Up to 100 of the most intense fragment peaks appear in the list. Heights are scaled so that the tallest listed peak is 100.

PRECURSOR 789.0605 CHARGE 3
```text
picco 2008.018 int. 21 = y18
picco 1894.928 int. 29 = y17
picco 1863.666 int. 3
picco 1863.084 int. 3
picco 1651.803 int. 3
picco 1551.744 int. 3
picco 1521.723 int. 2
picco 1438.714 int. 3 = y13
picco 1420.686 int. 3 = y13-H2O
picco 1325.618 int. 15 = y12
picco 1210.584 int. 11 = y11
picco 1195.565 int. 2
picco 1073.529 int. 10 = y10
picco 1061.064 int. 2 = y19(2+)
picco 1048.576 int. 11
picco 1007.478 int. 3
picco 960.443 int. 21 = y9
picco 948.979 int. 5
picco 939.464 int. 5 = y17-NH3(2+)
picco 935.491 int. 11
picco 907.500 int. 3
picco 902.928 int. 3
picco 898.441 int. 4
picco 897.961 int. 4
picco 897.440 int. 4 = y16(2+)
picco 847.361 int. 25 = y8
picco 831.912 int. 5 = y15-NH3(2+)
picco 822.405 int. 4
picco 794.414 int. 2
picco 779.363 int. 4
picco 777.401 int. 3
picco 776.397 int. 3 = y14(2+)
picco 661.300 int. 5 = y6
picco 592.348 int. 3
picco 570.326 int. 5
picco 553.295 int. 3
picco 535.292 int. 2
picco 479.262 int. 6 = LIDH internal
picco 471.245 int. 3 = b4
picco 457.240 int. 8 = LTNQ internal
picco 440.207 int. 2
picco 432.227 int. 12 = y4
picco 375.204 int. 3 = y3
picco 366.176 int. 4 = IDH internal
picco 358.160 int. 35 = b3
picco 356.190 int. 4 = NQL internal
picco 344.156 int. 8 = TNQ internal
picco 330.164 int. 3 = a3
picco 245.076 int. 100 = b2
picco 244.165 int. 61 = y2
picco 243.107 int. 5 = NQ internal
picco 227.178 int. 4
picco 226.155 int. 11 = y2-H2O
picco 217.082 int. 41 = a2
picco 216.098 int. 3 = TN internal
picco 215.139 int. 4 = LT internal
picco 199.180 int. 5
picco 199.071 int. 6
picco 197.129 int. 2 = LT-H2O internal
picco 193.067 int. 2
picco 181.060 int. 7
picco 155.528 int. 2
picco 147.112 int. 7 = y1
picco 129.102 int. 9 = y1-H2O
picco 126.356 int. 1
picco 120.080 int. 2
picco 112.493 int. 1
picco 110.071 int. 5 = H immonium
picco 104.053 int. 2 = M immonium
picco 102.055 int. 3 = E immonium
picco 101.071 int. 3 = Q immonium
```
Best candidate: DELLTNQLIDHLLGENDGMPK
Estimated confidence: 0.99
Competing matches: none
Precursor error: -1.5 ppm; Share of listed intensity explained: 81%; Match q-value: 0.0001

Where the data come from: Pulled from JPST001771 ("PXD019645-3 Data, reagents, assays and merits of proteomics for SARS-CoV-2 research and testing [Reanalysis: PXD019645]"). The sample: material: cells. Proteins were proteolysed with trypsin. The mass spectrometer was Orbitrap Fusion Lumos.